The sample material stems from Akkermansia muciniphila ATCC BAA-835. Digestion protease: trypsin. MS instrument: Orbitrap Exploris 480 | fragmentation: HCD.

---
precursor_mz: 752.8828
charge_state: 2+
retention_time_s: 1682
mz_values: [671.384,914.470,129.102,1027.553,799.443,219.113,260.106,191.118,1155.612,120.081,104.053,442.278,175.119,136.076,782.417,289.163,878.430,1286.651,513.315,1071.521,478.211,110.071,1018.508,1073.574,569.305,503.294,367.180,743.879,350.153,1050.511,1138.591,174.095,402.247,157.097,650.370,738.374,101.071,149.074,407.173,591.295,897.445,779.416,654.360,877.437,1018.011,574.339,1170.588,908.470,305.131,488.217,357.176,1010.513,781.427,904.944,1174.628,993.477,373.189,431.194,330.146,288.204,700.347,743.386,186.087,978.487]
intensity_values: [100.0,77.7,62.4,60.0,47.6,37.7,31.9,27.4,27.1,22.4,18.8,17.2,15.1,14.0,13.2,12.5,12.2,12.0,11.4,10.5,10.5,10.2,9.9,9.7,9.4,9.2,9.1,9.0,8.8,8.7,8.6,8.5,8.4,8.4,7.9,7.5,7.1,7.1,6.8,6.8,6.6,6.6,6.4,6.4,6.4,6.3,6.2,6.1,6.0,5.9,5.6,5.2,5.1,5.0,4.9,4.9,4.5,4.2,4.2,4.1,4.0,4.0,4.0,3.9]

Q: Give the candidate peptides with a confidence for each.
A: {"AFMQLDQPATINR": 0.99}

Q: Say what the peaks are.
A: 101.071 Q immonium; 104.053 M immonium; 120.081 F immonium; 175.119 y1; 191.118 a2; 219.113 b2; 260.106 MQ internal; 289.163 y2; 350.153 b3; 357.176 QLD internal; 373.189 MQL internal; 402.247 y3; 407.173 FMQ internal; 478.211 b4; 488.217 MQLD internal; 503.294 y4; 569.305 y10-18^2; 591.295 b5; 654.360 y6-17; 671.384 y6; 743.879 precursor-18^2; 781.427 y7-18; 782.417 y7-17; 799.443 y7; 897.445 y8-17; 914.470 y8; 1027.553 y9; 1138.591 y10-17; 1155.612 y10; 1286.651 y11

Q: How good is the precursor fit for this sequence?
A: Expected m/z 752.8825; deviation +0.4 ppm.

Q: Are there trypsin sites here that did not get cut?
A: The peptide contains none.